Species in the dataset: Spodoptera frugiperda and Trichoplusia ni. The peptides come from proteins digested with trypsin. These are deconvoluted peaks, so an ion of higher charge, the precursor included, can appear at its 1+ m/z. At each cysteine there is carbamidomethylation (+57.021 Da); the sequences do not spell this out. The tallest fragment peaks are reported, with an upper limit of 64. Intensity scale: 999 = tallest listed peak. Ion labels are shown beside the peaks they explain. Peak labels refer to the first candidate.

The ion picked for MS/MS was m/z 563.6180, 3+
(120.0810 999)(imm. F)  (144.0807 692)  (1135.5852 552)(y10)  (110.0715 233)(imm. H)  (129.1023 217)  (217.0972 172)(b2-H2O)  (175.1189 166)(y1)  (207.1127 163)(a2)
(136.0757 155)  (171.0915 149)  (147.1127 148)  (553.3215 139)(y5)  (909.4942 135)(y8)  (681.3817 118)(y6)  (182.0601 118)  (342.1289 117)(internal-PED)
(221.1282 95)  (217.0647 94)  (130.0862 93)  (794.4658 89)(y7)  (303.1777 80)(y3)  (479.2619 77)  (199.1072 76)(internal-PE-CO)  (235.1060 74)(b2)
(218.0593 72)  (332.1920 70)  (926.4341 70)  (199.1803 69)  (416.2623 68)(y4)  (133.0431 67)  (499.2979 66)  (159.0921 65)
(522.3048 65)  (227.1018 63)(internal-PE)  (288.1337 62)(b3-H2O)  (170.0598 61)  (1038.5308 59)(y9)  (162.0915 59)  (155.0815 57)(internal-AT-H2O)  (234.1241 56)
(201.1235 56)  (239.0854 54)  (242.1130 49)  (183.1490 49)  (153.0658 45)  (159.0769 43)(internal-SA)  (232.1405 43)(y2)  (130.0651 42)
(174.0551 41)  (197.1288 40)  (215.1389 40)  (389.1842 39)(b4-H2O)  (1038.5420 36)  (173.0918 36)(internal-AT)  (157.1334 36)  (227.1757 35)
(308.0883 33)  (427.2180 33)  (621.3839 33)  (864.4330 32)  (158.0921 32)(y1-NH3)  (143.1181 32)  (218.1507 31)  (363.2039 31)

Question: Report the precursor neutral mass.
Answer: Evaluating 3 × (m/z − 1.00728) gives 1687.832 Da.

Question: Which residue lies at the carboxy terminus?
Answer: R, that is, arginine.

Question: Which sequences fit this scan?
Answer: FSATFPEDIQHLAGR (prob. 0.99)